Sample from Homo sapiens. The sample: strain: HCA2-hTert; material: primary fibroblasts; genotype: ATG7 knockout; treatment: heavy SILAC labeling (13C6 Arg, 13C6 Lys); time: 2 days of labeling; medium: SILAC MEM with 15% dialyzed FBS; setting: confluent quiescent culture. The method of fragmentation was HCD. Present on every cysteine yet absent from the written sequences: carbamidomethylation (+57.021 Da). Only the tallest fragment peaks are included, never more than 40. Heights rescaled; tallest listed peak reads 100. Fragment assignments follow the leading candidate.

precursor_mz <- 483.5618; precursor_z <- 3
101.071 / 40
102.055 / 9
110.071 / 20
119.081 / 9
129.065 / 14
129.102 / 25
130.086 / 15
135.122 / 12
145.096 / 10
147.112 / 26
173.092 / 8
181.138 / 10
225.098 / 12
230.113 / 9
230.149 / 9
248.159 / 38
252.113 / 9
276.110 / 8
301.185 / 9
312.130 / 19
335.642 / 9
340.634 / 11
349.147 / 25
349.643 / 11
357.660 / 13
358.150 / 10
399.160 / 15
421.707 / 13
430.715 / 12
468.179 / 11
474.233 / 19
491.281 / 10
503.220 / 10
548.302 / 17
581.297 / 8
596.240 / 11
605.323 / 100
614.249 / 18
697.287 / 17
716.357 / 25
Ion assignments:
imm(Q): 101.07
imm(H): 110.07
y1-H2O: 129.10
y1-NH3: 130.09
y1: 147.11
int SH: 225.10
int QT: 230.11
y2-H2O: 230.15
y2: 248.16
b3: 312.13
b7-H2O^2: 349.15
b7-NH3^2: 349.64
b7^2: 358.15
b4: 399.16
b5-H2O: 468.18
y5: 491.28
y6: 548.30
b6-H2O: 596.24
y7: 605.32
b6: 614.25
b7-H2O: 697.29
y8-NH3: 716.36
Hits:
- SSHSSQTQGGGSVTK as its M+1 isotope 90%
Molecular formula: C56H94N20O25
Theoretical neutral mass: 1446.6699 Da
Cleavages seen: 9 of 14
Observed mass: 1447.664 Da (M+1 peak)
Order not fixed by the main ion series: S1-H3, S5-Q6, G11-V13